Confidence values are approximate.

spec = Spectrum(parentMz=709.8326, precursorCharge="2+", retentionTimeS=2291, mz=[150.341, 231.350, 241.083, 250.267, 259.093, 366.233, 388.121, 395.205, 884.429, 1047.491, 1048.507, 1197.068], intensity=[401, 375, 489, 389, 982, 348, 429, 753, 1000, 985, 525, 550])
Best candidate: EEIYNLFDGYR
Confidence: 90%
Other candidates: none close
PTMs: none | Chemical formula: C65H91N15O21 | Calculated mass: 1417.6514 Da | Share of listed intensity explained: 58% | Backbone bonds with an ion: 4 of 10 | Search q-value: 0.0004 | Neutral mass: 1417.651 Da | Order not shown by the fragments: N5-D8, G9-R11
Annotated peaks: 241.083 (b2-H2O), 259.093 (b2), 395.205 (y3), 884.429 (y7), 1047.491 (y8)

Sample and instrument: Experimental condition: organism: Plasmodium falciparum. The peptides come from proteins digested with trypsin. Note that fragmentation was by HCD.